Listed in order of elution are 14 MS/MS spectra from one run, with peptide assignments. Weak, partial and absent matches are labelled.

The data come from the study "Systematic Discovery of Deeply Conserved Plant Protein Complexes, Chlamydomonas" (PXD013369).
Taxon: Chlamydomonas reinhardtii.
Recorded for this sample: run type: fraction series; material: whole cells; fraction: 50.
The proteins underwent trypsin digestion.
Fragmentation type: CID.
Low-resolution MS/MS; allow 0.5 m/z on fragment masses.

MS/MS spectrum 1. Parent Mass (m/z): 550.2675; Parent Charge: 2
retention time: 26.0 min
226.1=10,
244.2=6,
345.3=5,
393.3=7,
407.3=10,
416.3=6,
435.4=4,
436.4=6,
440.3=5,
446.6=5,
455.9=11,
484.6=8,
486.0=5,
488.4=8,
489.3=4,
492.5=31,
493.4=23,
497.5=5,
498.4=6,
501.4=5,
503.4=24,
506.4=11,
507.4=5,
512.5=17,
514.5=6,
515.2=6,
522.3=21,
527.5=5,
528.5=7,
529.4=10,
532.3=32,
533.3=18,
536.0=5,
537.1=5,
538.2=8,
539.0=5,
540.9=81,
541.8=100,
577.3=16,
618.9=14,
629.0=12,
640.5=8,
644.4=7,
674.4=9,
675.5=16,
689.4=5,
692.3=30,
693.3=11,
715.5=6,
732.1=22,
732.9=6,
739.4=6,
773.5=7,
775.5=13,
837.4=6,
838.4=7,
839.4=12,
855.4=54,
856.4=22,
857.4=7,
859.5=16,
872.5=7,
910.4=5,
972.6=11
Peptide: DKYDALMSR isolated at M+1
Probability correct: 0.99
Mods: none
Bonds covered: 6 of 8
Ions assigned: 540.9 (parent-H2O++), 855.4 (y7), 492.5 (y8++), 692.3 (y6), 856.4 (y7 13C), 522.3 (b4), 577.3 (y5), 506.4 (y4), 693.3 (y6 13C), 226.1 (b2-H2O), 407.3 (b3), 674.4 (y6-H2O), 488.4 (y4-H2O), 393.3 (y3), 838.4 (y7-NH3), 689.4 (b6-NH3), 507.4 (y4 13C)

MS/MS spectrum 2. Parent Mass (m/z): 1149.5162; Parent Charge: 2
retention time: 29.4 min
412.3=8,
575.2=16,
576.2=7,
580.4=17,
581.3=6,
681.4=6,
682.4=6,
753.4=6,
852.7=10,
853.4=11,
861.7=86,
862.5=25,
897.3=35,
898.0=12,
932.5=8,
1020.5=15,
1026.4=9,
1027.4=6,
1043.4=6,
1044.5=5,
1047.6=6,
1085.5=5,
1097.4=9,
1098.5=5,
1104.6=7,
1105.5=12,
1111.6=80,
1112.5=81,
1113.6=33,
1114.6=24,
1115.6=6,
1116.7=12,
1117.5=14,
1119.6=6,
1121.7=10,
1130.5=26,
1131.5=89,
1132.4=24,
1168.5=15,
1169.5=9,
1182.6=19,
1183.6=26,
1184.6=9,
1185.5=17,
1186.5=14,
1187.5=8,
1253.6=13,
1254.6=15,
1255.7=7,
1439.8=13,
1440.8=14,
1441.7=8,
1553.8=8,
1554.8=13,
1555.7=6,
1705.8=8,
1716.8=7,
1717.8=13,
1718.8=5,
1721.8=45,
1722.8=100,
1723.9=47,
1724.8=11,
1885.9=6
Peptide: MDDAAAPAN[+0.9840]GEAAPM[+15.9949]DATPAPAPK isolated at M+1
Probability correct: 0.80
Lower-ranked matches: MDDAAAPANGEAAPM[+15.9949]DATPAPAPK isolated at M+2 (0.05)
Ions assigned (first sequence): 1722.8 (y18), 861.7 (y18++), 1111.6 (y11), 1723.9 (y18 13C), 897.3 (b10-H2O or y19++), 1182.6 (y12), 580.4 (y6), 575.2 (b6), 1168.5 (b13-H2O), 1440.8 (y15 13C), 1186.5 (b13), 1253.6 (y13), 1439.8 (y15), 1554.8 (y16), 1717.8 (b18), 1097.4 (b12-H2O), 1026.4 (b11-H2O), 1705.8 (y18-NH3), 412.3 (y4), 1187.5 (b13 13C), 576.2 (b6 13C), 681.4 (y7), 581.3 (y6 13C), 1555.7 (y16 13C), 1885.9 (b20), 1718.8 (b18 13C)

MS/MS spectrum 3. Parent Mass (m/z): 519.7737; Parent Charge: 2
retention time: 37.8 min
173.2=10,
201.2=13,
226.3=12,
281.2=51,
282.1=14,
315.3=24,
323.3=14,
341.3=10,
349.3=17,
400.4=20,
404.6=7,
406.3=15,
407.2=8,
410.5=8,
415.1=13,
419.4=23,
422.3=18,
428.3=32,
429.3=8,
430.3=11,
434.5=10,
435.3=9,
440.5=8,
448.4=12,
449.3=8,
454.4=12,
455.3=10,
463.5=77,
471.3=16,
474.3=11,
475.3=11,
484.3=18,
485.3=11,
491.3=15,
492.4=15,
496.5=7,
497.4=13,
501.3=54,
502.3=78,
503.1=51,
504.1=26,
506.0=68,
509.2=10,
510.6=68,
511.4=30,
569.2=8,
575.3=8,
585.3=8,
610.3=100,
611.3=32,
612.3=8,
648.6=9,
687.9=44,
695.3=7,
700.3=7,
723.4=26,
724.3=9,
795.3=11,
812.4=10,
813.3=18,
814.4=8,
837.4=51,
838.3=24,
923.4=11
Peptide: SLNIFNSSR isolated at M+1
Probability correct: 0.99
Mods: none
Bonds covered: 5 of 8
Ions assigned: 610.3 (y5), 463.5 (y4), 510.6 (parent-H2O++), 837.4 (y7), 428.3 (b4), 611.3 (y5 13C), 723.4 (y6), 838.3 (y7 13C), 315.3 (b3), 419.4 (y7++), 349.3 (y3), 201.2 (b2), 173.2 (a2), 724.3 (y6 13C), 575.3 (b5), 429.3 (b4 13C)

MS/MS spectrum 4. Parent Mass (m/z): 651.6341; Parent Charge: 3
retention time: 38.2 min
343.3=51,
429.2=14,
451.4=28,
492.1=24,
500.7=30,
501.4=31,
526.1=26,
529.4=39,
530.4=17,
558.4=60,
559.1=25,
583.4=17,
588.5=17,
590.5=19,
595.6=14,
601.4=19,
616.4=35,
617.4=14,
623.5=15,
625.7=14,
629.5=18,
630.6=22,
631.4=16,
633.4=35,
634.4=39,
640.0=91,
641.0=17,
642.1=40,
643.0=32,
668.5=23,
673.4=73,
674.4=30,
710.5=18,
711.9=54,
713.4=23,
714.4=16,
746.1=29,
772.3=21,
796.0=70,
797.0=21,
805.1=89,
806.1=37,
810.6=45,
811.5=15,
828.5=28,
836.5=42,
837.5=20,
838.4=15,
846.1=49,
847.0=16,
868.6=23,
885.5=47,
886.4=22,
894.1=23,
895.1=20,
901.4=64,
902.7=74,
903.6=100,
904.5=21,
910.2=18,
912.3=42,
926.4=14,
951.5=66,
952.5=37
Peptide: REAGGDGEEVDYGSWPVK isolated at M+2
Probability correct: 0.99
Mods: none
Bonds covered: 8 of 17
Ions assigned: 640.0 (b12++), 805.1 (b15++), 673.4 (y6), 951.5 (y8), 901.4 (b9), 558.4 (b11++), 711.9 (b14++), 343.3 (y3), 836.5 (y7), 529.4 (y4), 952.5 (y8 13C), 616.4 (y5), 500.7 (b10++), 674.4 (y6 13C), 451.4 (b9++), 526.1 (y9++), 668.5 (b13++), 894.1 (b17-H2O++), 772.3 (b8), 837.5 (y7 13C), 590.5 (y10++), 530.4 (y4 13C), 617.4 (y5 13C)

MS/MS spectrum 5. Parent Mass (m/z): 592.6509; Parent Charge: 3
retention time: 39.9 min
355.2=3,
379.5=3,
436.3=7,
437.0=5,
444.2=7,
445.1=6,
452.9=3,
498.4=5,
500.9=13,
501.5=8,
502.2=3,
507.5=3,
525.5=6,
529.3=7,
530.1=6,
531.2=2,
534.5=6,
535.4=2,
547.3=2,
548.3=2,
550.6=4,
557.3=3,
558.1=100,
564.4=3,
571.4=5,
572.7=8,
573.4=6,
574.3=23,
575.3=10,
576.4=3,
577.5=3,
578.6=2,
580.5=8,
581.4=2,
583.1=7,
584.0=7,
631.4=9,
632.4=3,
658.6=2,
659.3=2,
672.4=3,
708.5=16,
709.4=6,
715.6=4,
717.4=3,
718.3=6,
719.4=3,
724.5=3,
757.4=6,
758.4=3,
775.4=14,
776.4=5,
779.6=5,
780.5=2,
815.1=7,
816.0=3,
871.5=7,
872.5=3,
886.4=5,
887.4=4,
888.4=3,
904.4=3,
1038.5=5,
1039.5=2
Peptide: RVELPLYEGSGDIQAK isolated at M+1
Probability correct: 0.99
Mods: none
Bonds covered: 6 of 15
Ions assigned: 574.3 (y5), 708.5 (b6), 775.4 (y8), 500.9 (b8++), 575.3 (y5 13C), 631.4 (y6), 871.5 (b7), 529.3 (b9++), 709.4 (b6 13C), 718.3 (y7), 776.4 (y8 13C), 872.5 (b7 13C), 904.4 (y9), 719.4 (y7 13C), 557.3 (y5-NH3), 632.4 (y6 13C)

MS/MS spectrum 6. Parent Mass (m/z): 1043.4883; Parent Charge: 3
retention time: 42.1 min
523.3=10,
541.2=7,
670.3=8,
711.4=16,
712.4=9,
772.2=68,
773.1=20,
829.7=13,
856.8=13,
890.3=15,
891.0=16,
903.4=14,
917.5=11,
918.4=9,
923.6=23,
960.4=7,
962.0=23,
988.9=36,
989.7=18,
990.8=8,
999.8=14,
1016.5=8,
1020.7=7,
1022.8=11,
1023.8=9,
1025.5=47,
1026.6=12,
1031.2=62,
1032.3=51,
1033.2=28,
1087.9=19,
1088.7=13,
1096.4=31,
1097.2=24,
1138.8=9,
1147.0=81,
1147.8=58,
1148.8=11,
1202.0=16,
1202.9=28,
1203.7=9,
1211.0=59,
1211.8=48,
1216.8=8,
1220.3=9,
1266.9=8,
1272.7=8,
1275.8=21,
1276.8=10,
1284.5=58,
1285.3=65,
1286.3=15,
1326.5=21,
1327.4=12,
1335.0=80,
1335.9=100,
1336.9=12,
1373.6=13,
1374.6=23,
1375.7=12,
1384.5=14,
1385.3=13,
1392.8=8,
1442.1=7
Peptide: ENDVTFQTQSGNFDN[+0.9840]RPHSFQVYAPAR isolated at M+2
Probability correct: 0.65
Lower-ranked matches: ENDVTFQTQSGNFDNRPHSFQ[+0.9840]VYAPAR isolated at M+2 (0.10); ENDVTFQTQSGN[+0.9840]FDNRPHSFQVYAPAR isolated at M+2 (0.10)
Ions assigned (first sequence): 1147.0 (y20++), 1335.0 (y23++), 772.2 (y13++), 1211.0 (y21++), 1284.5 (y22++), 988.9 (y17++), 1096.4 (y19++), 962.0 (y25+++), 1275.8 (b22++ or y22-H2O++), 903.4 (y15++), 1392.8 (b24++), 1272.7 (y11), 1442.1 (y25++), 541.2 (b5-H2O), 960.4 (y16++), 1020.7 (y9-H2O)

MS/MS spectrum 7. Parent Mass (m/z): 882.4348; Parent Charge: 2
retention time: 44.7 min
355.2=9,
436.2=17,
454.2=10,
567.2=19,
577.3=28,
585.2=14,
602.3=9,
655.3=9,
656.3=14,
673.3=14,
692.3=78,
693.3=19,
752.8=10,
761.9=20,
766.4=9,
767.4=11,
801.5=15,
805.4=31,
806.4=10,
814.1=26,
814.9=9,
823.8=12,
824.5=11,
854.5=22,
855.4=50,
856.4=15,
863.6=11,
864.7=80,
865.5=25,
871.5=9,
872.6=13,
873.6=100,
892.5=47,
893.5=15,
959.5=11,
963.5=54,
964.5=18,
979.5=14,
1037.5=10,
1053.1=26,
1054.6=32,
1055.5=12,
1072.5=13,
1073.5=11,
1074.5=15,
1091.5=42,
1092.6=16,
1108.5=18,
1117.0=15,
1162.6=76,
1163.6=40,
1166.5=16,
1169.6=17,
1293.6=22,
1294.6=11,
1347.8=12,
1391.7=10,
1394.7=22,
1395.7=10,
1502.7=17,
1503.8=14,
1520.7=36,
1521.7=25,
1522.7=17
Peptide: QIQTMAQASLN[+0.9840]GFEPK
Probability correct: 0.99
Mods: deamidation on N11
Bonds covered: 12 of 15
Ions assigned: 873.6 (parent-H2O++), 692.3 (y6), 1162.6 (y11), 963.5 (y9), 855.4 (b8-NH3), 892.5 (y8), 1091.5 (y10), 1163.6 (y11 13C), 1520.7 (b14), 1054.6 (b10-H2O), 805.4 (y7), 577.3 (y5), 1521.7 (b14 13C), 1394.7 (y13), 1293.6 (y12), 854.5 (b8-H2O), 761.9 (y14++), 693.3 (y6 13C), 964.5 (y9 13C), 1502.7 (b14-H2O), 1522.7 (y14), 1169.6 (b11-H2O), 1092.6 (y10 13C), 801.5 (b7), 893.5 (y8 13C), 1074.5 (y10-NH3), 856.4 (b8-NH3 13C), 1503.8 (b14-H2O 13C), 585.2 (b5-NH3), 656.3 (b6-NH3), 673.3 (b6), 872.6 (b8), 1072.5 (b10), 1294.6 (y12 13C), 959.5 (b9), 1395.7 (y13 13C), 454.2 (b4-NH3), 806.4 (y7 13C), 1391.7 (b13), 655.3 (b6-H2O), 355.2 (y3-H2O), 602.3 (b5)

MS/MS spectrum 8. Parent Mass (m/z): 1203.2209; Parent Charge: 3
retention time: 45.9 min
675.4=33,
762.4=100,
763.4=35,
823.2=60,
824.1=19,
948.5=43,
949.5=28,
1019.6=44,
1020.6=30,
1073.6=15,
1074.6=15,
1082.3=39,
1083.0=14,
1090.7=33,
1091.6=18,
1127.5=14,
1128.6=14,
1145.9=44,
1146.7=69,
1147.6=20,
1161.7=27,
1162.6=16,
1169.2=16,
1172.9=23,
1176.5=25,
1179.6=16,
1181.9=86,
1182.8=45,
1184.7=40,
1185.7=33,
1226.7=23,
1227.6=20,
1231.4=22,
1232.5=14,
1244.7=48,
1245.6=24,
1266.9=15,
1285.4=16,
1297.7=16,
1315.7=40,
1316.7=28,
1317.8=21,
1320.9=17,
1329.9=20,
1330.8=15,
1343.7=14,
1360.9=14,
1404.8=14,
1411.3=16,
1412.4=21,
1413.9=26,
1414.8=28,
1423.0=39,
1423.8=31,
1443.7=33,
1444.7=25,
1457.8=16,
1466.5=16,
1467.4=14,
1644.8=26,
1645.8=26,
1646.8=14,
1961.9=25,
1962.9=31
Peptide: TSGPGNEAATSTAVAGAGTSDGTPSGN[+0.9840]GAAAAWSPTLC[+57.0215]GK isolated at M+1
Probability correct: 0.85
Mods: deamidation on N27 and carbamidomethylation on C38
Bonds covered: 12 of 39
Ions assigned: 762.4 (y7), 1181.9 (y26++), 1146.7 (y25++), 1244.7 (b14), 1019.6 (y9), 948.5 (y8), 1315.7 (b15), 1423.0 (b33++), 1082.3 (y23++), 763.4 (y7 13C), 675.4 (y6), 1090.7 (y10), 1443.7 (b17), 1962.9 (b23 13C), 1020.6 (y9 13C), 1316.7 (b15 13C), 949.5 (y8 13C), 1161.7 (y11), 1645.8 (y17), 1961.9 (b23), 1245.6 (b14 13C), 1226.7 (b14-H2O), 1091.6 (y10 13C), 1297.7 (b15-H2O), 1162.6 (y11 13C), 1457.8 (b34-H2O++), 1074.6 (b12), 1128.6 (b13-NH3), 1404.8 (y14), 1127.5 (b13-H2O), 1646.8 (y17 13C)

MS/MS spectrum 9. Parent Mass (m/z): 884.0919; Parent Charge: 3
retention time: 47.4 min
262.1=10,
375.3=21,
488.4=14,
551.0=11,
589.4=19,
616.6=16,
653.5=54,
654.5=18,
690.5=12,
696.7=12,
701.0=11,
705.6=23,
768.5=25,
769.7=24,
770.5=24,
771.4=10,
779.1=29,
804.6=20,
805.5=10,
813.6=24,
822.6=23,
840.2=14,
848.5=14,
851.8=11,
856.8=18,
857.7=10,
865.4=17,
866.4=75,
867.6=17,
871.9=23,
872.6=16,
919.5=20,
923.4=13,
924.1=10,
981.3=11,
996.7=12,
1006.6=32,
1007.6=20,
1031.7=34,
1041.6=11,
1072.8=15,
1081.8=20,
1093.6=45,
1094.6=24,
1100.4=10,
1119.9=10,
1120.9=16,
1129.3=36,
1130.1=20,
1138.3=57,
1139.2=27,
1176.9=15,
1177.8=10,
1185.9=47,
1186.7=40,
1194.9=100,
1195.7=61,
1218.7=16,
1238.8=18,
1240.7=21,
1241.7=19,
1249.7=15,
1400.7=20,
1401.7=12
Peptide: NAHQPGTEITSLC[+57.0215]FSSDNTTLISR isolated at M+1
Probability correct: 0.98
Mods: carbamidomethylation on C13
Bonds covered: 13 of 23
Ions assigned: 1194.9 (b22++), 1138.3 (b21++), 1185.9 (b22-H2O++), 1093.6 (y10), 1129.3 (b21-H2O++), 1006.6 (y9), 779.1 (b14++), 1094.6 (y10 13C), 813.6 (b15-H2O++), 705.6 (b13++), 822.6 (b15++), 1240.7 (y11), 375.3 (y3), 804.6 (y7), 1081.8 (b20++), 919.5 (y8), 1400.7 (y12), 1007.6 (y9 13C), 1241.7 (y11 13C), 589.4 (y5), 616.6 (b12-H2O++), 1249.7 (b12), 488.4 (y4), 923.4 (b17++), 690.5 (y6), 1401.7 (y12 13C), 701.0 (y12++), 851.8 (y15++), 262.1 (y2), 1100.4 (y20++), 805.5 (y7 13C)

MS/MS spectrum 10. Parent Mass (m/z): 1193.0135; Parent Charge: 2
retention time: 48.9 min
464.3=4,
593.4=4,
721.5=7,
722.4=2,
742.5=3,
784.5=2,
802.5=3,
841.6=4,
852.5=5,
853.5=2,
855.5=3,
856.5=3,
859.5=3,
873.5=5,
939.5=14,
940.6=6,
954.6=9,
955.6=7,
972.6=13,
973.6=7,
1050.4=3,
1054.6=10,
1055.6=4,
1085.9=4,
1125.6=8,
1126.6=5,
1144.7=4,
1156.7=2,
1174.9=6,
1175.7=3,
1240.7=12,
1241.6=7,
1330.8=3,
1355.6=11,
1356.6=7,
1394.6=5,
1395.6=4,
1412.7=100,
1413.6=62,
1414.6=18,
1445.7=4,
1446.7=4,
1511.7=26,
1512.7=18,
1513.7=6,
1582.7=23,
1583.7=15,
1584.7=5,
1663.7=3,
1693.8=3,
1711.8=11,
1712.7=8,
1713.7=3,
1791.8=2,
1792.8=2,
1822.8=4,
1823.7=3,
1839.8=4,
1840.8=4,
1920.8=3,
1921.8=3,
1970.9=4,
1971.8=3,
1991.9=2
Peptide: LTAQMQEAVGDDADSMQEAMSR isolated at M+1
Probability correct: 0.99
Mods: none
Bonds covered: 16 of 21
Ions assigned: 1412.7 (y13), 1413.6 (y13 13C), 1511.7 (y14), 1582.7 (y15), 1512.7 (y14 13C), 1583.7 (y15 13C), 939.5 (y8), 972.6 (b9), 1240.7 (y11), 1711.8 (y16), 1355.6 (y12), 1054.6 (y9), 954.6 (b9-H2O), 1125.6 (y10), 1712.7 (y16 13C), 1356.6 (y12 13C), 721.5 (y6), 973.6 (b9 13C), 940.6 (y8 13C), 1394.6 (y13-H2O), 852.5 (y7), 873.5 (b8), 1445.7 (b14), 593.4 (y5), 1055.6 (y9 13C), 1839.8 (y17), 1970.9 (y18), 1144.7 (b11), 1446.7 (b14 13C), 464.3 (y4), 1840.8 (y17 13C), 1822.8 (y17-NH3), 855.5 (b8-H2O), 802.5 (b7), 1823.7 (y17-NH3 13C), 1663.7 (b16), 1920.8 (b18), 1921.8 (b18 13C), 1693.8 (y16-H2O), 1330.8 (b13), 1971.8 (y18 13C), 1991.9 (b19), 722.4 (y6 13C), 784.5 (b7-H2O), 853.5 (y7 13C), 1791.8 (b17), 1792.8 (b17 13C)

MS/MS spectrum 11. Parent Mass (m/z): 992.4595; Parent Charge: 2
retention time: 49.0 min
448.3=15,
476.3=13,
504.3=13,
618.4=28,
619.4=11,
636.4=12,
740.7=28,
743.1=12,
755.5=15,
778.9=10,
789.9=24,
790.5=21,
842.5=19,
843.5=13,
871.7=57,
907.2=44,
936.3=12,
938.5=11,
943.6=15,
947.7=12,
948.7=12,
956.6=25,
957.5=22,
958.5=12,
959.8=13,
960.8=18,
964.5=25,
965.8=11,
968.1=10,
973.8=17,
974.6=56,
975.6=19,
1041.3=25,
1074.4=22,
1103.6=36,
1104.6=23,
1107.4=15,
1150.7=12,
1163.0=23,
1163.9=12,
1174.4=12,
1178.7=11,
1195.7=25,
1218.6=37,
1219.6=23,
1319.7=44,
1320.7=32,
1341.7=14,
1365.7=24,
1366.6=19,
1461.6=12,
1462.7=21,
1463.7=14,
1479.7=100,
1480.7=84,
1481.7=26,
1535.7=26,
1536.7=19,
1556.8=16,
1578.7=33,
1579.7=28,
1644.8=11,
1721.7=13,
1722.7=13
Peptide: GLAYVC[+57.0215]TDFNSHGLWDK isolated at M+1
Probability correct: 0.99
Mods: carbamidomethylation on C6
Bonds covered: 13 of 16
Ions assigned: 1479.7 (y12), 1480.7 (y12 13C), 871.7 (y14++), 907.2 (y15++), 1319.7 (y11), 1218.6 (y10), 1103.6 (y9), 1578.7 (y13), 1320.7 (y11 13C), 740.7 (y12++), 1579.7 (y13 13C), 618.4 (y5), 1535.7 (b14), 956.6 (y8), 789.9 (y13++), 1365.7 (b12), 1219.6 (y10 13C), 1104.6 (y9 13C), 1462.7 (y12-NH3), 842.5 (y7), 1536.7 (b14 13C), 1366.6 (b12 13C), 448.3 (y3), 755.5 (y6), 1463.7 (y12-NH3 13C), 476.3 (a5), 504.3 (b5), 1721.7 (b15), 843.5 (y7 13C), 1722.7 (b15 13C), 1461.6 (y12-H2O), 636.4 (a6), 938.5 (y8-H2O), 619.4 (y5 13C)

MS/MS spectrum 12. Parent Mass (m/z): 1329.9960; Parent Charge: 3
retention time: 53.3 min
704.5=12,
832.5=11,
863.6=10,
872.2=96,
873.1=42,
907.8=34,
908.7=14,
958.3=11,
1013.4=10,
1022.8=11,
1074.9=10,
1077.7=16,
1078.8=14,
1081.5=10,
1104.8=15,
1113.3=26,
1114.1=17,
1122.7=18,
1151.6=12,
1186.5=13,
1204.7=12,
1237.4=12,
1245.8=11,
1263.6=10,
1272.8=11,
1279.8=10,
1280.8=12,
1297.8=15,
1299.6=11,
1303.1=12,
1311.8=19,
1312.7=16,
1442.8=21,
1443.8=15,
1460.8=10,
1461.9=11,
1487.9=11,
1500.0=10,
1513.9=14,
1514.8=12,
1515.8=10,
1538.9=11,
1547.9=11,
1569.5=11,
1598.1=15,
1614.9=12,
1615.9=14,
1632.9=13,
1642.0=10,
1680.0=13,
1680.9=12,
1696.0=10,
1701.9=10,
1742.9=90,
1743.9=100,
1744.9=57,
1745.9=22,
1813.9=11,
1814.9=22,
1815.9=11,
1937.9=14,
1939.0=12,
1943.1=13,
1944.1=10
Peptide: ATGLALHEVGMAQYATSQLQ[+0.9840]TAPGQQQQMLQQMNALK isolated at M+2
Probability correct: 0.25
Lower-ranked matches: ATGLALHEVGMAQYATSQ[+0.9840]LQTAPGQQQQMLQQMNALK isolated at M+2 (0.20); ATGLALHEVGMAQYATSQLQTAPGQ[+0.9840]QQQMLQQMNALK isolated at M+2 (0.20); ATGLALHEVGMAQYATSQLQTAPGQQQ[+0.9840]QMLQQMNALK isolated at M+2 (0.10)
Ions assigned (first sequence): 1743.9 (y15 13C), 872.2 (y15++), 1742.9 (y15), 907.8 (y16++), 1442.8 (b14), 1122.7 (b22++), 1443.8 (b14 13C), 1513.9 (b15), 1615.9 (b16 13C), 1632.9 (b31-H2O++), 1943.1 (b19), 1237.4 (y22++), 1514.8 (b15 13C), 1204.7 (y10), 1151.6 (b12), 704.5 (y6), 1614.9 (b16), 1547.9 (y28++), 1022.8 (y18++), 1461.9 (y12 13C), 1272.8 (y23++), 832.5 (y7), 1813.9 (y16), 958.3 (y17++), 1460.8 (y12), 1701.9 (b17), 1642.0 (b31++), 1944.1 (b19 13C), 1279.8 (b13)

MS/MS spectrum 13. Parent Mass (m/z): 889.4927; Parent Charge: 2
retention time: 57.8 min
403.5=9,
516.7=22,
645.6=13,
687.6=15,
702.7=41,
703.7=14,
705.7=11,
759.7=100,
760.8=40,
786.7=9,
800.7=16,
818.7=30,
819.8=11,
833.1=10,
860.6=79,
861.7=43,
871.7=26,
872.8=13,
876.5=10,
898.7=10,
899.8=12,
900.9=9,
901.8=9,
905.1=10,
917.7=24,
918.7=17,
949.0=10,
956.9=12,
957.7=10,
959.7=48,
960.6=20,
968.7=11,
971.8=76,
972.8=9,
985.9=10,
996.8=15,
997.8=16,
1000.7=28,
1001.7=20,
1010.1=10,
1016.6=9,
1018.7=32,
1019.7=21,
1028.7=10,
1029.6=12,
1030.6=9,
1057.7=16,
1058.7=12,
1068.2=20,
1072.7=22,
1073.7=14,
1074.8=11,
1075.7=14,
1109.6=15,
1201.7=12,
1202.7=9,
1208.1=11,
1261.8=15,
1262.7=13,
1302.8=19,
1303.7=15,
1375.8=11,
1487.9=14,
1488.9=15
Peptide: VYLVTELVTGGELLDR isolated at M+1
Probability correct: 0.99
Mods: none
Bonds covered: 11 of 15
Ions assigned: 759.7 (y7), 860.6 (y8), 959.7 (y9), 861.7 (y8 13C), 702.7 (y6), 760.8 (y7 13C), 1018.7 (b9), 818.7 (b7), 1000.7 (b9-H2O), 917.7 (b8), 1072.7 (y10), 1019.7 (b9 13C), 1001.7 (b9-H2O 13C), 960.6 (y9 13C), 1302.8 (y12), 918.7 (b8 13C), 1057.7 (b10-H2O), 1261.8 (b12), 1488.9 (b14 13C), 1303.7 (y12 13C), 703.7 (y6 13C), 1073.7 (y10 13C), 1487.9 (b14), 1075.7 (b10), 1262.7 (b12 13C), 645.6 (y5), 1058.7 (b10-H2O 13C), 899.8 (b8-H2O), 1201.7 (y11), 819.8 (b7 13C), 1202.7 (y11 13C), 403.5 (y3)

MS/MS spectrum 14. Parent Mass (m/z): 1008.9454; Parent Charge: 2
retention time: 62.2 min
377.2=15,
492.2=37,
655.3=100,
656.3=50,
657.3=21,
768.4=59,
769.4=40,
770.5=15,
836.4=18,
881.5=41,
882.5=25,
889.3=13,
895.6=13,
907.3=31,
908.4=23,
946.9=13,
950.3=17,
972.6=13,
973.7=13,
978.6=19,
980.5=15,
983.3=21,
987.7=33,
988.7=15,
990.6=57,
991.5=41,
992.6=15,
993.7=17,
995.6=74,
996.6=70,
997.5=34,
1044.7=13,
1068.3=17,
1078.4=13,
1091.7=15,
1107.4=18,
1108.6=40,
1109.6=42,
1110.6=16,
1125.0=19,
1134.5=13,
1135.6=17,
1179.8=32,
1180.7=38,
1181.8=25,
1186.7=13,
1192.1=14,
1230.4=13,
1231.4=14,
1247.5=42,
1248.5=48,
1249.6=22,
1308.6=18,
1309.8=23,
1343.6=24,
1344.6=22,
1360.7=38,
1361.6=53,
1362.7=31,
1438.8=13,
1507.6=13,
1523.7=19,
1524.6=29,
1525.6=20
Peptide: DDMSEEEALNLLYDAMR isolated at M+2
Probability correct: 0.80
Lower-ranked matches: DDMSEEEALN[+0.9840]LLYDAMR isolated at M+1 (0.15)
Ions assigned (first sequence): 655.3 (y5), 995.6 (y8), 768.4 (y6), 656.3 (y5 13C), 1247.5 (b11), 881.5 (y7), 1108.6 (y9), 1360.7 (b12), 492.2 (y4), 1179.8 (y10), 907.3 (b8), 882.5 (y7 13C), 1343.6 (b12-NH3), 908.4 (b8 13C), 1344.6 (b12-NH3 13C), 1523.7 (b13), 1308.6 (y11), 836.4 (b7), 377.2 (y3), 1134.5 (b10), 889.3 (b8-H2O), 1230.4 (b11-NH3)